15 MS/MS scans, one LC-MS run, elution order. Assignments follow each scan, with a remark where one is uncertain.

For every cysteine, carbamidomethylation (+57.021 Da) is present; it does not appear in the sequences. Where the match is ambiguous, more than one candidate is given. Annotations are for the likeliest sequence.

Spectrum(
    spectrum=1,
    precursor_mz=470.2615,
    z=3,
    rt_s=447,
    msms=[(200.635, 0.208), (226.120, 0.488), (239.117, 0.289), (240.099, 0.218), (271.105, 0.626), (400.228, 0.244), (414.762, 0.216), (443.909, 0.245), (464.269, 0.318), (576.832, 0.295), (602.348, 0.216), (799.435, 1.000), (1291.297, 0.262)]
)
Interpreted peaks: nothing assigned
Best match: unidentified

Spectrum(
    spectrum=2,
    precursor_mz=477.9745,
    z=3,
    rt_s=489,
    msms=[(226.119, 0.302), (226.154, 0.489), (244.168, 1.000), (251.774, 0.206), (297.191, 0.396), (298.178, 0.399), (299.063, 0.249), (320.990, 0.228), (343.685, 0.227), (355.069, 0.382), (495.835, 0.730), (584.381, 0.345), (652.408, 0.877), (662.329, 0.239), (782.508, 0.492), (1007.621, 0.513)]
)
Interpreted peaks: y2 at 244.168, y6 at 782.508, y8 at 1007.621, y11++ at 652.408, b2 at 226.154, b3 at 297.191, int. PQ at 226.119
Best match: KPAKPQPKLK(lac)PK
Certainty: low, 45%
Alternatives: KPAKPQPK(lac)LKPK (low, 40%)

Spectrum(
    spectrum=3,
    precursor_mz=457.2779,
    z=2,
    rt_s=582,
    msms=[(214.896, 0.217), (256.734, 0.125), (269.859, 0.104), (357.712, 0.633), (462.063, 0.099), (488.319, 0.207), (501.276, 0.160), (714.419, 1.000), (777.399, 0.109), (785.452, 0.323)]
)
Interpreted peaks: y3 at 488.319, y5 at 714.419, y5++ at 357.712, y6 at 785.452
Best match: KAPEK(lac)LR
Certainty: fairly high, 85%
Alternatives: none found

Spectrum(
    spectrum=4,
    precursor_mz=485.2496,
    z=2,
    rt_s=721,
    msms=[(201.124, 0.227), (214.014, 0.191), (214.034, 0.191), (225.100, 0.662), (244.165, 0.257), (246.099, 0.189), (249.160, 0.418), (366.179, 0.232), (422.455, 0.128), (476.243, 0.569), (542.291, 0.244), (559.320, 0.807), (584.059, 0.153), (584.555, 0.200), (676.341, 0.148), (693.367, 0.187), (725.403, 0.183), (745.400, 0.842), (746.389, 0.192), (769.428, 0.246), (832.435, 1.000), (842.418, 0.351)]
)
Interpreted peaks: y4 at 559.320, y5 at 745.400, y6 at 832.435, b2 at 225.100, y4-NH3 at 542.291, prec-H2O++ at 476.243
Best match: HSWPK(lac)SR
Certainty: fairly high, 85%
Alternatives: none found

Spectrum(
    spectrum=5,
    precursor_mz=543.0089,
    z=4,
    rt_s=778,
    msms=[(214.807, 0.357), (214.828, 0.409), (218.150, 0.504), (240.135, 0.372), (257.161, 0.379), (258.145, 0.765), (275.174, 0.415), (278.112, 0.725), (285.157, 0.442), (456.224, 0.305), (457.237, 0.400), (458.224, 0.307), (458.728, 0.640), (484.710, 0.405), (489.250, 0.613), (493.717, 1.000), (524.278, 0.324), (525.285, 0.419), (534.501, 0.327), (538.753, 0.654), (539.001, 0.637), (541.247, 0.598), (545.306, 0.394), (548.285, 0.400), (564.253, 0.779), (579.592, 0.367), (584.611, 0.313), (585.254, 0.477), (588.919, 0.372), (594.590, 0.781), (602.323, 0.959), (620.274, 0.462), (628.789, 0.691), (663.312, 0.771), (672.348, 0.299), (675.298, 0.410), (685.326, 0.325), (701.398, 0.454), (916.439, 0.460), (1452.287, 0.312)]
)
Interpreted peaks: y2 at 275.174, y4 at 548.285, y5 at 663.312, y7++ at 457.237, b3 at 489.250, b7++ at 456.224, b9++ at 564.253, b10++ at 628.789, b11++ at 685.326, b13+++ at 541.247, b14+++ at 594.590, y2-H2O at 257.161, y2-NH3 at 258.145, b10-NH3++ at 620.274, prec-NH3++++ at 538.753, prec-NH3++++ iso1 at 539.001
Best match: K(lac)KCPSTHSEELHDCIQK
Certainty: low, 60%
Alternatives: KK(lac)CPSTHSEELHDCIQK (very low, 30%)

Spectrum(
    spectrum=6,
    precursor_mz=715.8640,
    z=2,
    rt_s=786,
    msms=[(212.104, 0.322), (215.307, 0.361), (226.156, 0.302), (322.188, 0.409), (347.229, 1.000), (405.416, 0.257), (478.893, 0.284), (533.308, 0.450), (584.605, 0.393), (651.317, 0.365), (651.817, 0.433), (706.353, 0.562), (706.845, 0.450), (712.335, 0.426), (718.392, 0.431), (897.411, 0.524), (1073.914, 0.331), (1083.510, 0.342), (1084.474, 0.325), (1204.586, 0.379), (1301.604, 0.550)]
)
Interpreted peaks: y2 at 347.229, y3 at 533.308, y5 at 718.392, y11 at 1301.604, y11++ at 651.317, b2 at 226.156, b7 at 712.335, b9 at 897.411, b3-H2O at 322.188, prec-H2O++ at 706.353, prec-NH3++ at 706.845, int. PN at 212.104, y11++ iso1 at 651.817
Best match: KPNEGADGQWK(lac)K with an M+1 precursor
Certainty: very low, 30%
Alternatives: KPNEGADGQWKK(lac) with an M+1 precursor (very low, 5%)

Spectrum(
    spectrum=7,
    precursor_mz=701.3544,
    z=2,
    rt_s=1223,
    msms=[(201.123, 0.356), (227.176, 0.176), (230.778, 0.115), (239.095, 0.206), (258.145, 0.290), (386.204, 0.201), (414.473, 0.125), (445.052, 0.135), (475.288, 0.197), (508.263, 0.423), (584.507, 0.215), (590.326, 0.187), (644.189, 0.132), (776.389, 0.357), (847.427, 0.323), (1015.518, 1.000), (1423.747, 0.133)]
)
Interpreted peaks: y5 at 590.326, y7 at 776.389, y8 at 847.427, y10 at 1015.518, y10++ at 508.263, b2 at 201.123, b3 at 258.145
Best match: SLGEPAAGEGSAK(lac)R
Certainty: very low, 35%
Alternatives: none found

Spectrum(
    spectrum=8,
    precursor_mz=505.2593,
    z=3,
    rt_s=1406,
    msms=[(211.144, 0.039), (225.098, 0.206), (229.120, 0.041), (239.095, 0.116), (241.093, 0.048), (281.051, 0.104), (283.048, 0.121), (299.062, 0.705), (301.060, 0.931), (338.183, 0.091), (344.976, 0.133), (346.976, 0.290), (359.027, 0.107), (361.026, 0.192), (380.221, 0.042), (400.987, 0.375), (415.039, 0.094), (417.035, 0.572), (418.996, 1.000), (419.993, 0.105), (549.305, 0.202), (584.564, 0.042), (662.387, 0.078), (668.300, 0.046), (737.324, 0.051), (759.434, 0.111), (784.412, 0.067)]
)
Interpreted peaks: y4 at 549.305, y5 at 662.387, y6 at 759.434, y6++ at 380.221, b2 at 225.098, b3 at 338.183, b6 at 668.300, b7-H2O at 737.324
Best match: SHISDQSPLSSK(lac)R
Certainty: low, 40%
Alternatives: none found

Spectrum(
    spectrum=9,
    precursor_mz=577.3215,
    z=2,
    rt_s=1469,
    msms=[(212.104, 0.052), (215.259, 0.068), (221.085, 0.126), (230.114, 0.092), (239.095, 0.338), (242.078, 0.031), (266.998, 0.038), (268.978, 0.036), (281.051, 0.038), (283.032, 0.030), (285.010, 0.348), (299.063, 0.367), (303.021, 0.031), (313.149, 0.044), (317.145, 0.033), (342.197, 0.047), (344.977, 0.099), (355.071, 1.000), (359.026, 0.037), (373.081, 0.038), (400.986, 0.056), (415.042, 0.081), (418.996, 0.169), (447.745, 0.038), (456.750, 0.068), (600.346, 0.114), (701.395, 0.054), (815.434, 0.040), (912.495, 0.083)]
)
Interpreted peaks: y5 at 600.346, y6 at 701.395, y7 at 815.434, y8 at 912.495, y8++ at 456.750, y6-H2O++ at 342.197, y8-H2O++ at 447.745
Best match: GLAPNTPGK(lac)AR
Certainty: very low, 35%
Alternatives: none found

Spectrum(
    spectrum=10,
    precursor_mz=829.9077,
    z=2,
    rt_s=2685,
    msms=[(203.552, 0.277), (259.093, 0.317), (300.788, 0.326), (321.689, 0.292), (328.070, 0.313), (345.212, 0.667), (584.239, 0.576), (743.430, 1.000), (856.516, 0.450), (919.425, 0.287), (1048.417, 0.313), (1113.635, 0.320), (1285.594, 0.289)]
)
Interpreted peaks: y3 at 345.212, y6 at 743.430, y7 at 856.516, y10 at 1113.635, int. EE at 259.093
Best match: SAEEEAADLPTK(lac)PTK
Certainty: very low, 35%
Alternatives: none found

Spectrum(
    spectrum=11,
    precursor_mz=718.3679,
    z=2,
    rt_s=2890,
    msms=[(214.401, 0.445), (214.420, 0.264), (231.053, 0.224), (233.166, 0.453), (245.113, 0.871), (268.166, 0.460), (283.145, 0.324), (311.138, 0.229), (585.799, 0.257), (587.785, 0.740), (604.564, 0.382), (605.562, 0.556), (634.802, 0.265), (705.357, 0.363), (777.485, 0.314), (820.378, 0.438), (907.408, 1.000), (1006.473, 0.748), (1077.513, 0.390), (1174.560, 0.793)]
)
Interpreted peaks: y5 at 705.357, y6 at 820.378, y7 at 907.408, y8 at 1006.473, y9 at 1077.513, y10 at 1174.560, y10++ at 587.785, a2 at 233.166, int. PAV at 268.166
Best match: FLPAVSDENSK(lac)R with an M+1 precursor
Certainty: fairly high, 90%
Alternatives: none found

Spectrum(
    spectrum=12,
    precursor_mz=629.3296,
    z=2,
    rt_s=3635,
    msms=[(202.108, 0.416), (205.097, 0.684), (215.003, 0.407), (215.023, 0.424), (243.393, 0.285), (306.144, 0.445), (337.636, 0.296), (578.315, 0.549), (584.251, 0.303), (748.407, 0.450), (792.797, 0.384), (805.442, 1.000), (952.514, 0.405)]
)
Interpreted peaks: y5 at 578.315, y8 at 805.442, y9 at 952.514, b2 at 205.097, b3 at 306.144
Best match: FGTFGGLGSK(lac)SK
Certainty: very low, 35%
Alternatives: none found

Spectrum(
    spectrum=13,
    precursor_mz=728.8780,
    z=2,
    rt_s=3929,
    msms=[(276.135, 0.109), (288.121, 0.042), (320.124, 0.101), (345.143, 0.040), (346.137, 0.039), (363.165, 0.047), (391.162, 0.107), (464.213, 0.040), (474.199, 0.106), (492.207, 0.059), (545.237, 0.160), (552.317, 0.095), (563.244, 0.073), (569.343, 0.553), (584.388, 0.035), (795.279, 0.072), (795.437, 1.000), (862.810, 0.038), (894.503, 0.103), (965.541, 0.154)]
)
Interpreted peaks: y4 at 569.343, y6 at 795.437, y7 at 894.503, y8 at 965.541, b3 at 288.121, b4 at 345.143, b5 at 492.207, b6 at 563.244, y4-NH3 at 552.317, b5-H2O at 474.199, b6-H2O at 545.237, a5 at 464.213, int. GFA at 276.135, int. DGF at 320.124, int. ADGF at 391.162
Best match: TADGFAVPEPPK(lac)R
Certainty: fairly high, 85%
Alternatives: none found

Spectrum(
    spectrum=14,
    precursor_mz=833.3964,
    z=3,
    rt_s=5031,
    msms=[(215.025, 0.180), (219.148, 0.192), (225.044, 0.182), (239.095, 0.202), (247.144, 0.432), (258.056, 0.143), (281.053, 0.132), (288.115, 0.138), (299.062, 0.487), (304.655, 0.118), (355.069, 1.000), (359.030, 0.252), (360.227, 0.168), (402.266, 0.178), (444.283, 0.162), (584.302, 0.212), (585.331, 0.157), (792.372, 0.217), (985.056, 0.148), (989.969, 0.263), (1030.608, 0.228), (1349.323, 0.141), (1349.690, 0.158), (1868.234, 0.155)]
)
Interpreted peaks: y3 at 444.283, y11 at 1349.690, y16++ at 989.969, b2 at 247.144, b3 at 360.227, a2 at 219.148
Best match: FVLCPECENPETDLHVNPK(lac)K
Certainty: very low, 35%
Alternatives: none found

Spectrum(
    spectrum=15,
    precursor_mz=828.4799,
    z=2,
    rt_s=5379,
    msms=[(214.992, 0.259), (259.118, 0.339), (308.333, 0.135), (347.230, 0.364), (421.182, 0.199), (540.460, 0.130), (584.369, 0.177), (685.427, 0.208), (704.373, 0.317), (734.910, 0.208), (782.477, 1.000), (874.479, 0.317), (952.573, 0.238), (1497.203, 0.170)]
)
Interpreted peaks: y2 at 347.230, y6 at 685.427, y7 at 782.477, y9 at 952.573, b7 at 704.373, b9 at 874.479, y14-NH3++ at 734.910, int. PDAH at 421.182
Best match: GLPDAHLGLPPGLAK(lac)K
Certainty: very low, 35%
Alternatives: none found

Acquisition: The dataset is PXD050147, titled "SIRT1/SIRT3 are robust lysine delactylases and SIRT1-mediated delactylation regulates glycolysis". Sample organism: Homo sapiens. The sample: strain: HepG2; material: cells; health: hepatoblastoma; genotype: wild type; extract: lysine lactylation peptide enrichment (pan anti-Kla). Digestion protease: trypsin. MS/MS on Q Exactive HF, fragmentation by HCD.